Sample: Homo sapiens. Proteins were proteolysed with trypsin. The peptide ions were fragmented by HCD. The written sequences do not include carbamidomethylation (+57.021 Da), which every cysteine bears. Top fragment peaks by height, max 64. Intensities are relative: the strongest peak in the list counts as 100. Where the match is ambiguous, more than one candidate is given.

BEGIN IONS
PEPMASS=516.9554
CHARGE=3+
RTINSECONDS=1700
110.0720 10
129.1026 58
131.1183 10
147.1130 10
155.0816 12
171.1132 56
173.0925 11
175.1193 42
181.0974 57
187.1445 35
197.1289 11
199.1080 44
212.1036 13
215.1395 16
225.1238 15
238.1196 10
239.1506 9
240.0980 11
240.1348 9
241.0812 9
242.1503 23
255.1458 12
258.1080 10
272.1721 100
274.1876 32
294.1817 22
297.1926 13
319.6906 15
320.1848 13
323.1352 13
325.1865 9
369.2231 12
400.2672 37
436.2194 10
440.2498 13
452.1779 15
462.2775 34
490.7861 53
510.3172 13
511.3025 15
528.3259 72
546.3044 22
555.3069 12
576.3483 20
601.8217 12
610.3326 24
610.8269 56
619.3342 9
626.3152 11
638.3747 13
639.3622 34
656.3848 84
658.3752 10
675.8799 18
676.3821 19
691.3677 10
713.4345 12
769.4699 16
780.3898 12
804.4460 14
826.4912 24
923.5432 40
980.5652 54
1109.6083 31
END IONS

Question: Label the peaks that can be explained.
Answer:
175.1193 → y1 +R
272.1721 → y2 +P
400.2672 → y3 +K
528.3259 → y4 +Q
656.3848 → y5 +Q
769.4699 → y6 +L
826.4912 → y7 +G
923.5432 → y8 +P
462.2775 → y8++
980.5652 → y9 +G
490.7861 → y9++
1109.6083 → y10 +E
555.3069 → y10++
619.3342 → y11++ +Q
675.8799 → y12++ +L
199.1080 → b2 +PT
440.2498 → b4 +LQ
626.3152 → b6 +EG
780.3898 → b8 +PG
255.1458 → y2-NH3
510.3172 → y4-H2O
511.3025 → y4-NH3
639.3622 → y5-NH3
320.1848 → y5-NH3++
546.3044 → y10-H2O++
610.3326 → y11-H2O++
610.8269 → y11-NH3++
181.0974 → b2-H2O
294.1817 → b3-H2O
171.1132 → a2
155.0816 → int(GP)
187.1445 → int(TL-CO)
197.1289 → int(TL-H2O)
212.1036 → int(GPG)
215.1395 → int(TL)
240.0980 → int(QE-H2O)
242.1503 → int(LQ)
258.1080 → int(QE)
325.1865 → int(GPGL)
676.3821 → y12++ iso1

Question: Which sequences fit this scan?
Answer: PTLQEGPGLQQKPR
Posterior probability: 99%

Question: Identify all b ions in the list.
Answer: b2, b4, b6 and b8.

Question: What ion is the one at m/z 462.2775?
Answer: You are looking at y8++ at m/z 462.2775, which corresponds to the last 8 residues (PGLQQKPR), charge 2+.

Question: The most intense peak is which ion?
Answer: The ion y2 gives the peak at m/z 272.1721; it corresponds to the last 2 residues (PR), charge 1+.